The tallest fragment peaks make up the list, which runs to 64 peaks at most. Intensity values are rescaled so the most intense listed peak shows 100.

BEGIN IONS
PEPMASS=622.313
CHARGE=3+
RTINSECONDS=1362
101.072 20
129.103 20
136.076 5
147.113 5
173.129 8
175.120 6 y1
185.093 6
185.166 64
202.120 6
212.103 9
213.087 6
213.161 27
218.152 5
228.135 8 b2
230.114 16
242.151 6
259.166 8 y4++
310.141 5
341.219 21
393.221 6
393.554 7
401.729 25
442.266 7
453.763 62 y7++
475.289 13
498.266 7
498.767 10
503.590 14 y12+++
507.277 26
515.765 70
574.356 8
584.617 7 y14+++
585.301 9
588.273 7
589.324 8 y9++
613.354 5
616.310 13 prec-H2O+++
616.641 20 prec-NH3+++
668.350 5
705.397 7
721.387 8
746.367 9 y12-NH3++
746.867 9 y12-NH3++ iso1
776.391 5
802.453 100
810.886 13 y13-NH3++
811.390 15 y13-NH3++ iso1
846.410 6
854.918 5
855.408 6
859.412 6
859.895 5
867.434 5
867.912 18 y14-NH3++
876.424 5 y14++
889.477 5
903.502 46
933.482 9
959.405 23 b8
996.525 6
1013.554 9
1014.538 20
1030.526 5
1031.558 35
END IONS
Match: LNESEDRDFIERVSR, probability 0.90
Chemical formula: C77H125N25O29
Explained intensity: 25%
Backbone bonds with an ion: 7 of 14
Observed mass: 1863.917 Da
Stretches of unproven order: S4-D6, R7-D8, F9-E11, R12-S14
Likely interfering peptide: VIQTPMVSAVAK (2+), giving y1 147.113, b2 213.161, y2 218.152, b3 341.219, b4 442.266, y5 475.289, y6 574.356, y7 705.397, y8 802.453, y9 903.502, y10 1031.558

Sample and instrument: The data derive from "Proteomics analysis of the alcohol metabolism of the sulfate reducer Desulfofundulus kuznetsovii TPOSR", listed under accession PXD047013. The material is from Desulfofundulus sp. TPOSR. Cell pellets sonicated in Tris-HCl, reduced (DTT), denatured (urea), alkylated (acrylamide), protein aggregation capture on magnetic beads, trypsin digestion, C8 cleanup; nanoLC C18 50 min gradient, Orbitrap Exploris 480 MS/MS, label-free quantification. Recorded for this sample: strain: TPOSR (DSM 110707); genome: GCF_011393055.1; material: cells; treatment: lactate (20 mM) as electron donor; time: mid-exponential phase. Protease for the digest: trypsin. Mass spectrometer Orbitrap Exploris 480, fragmentation HCD.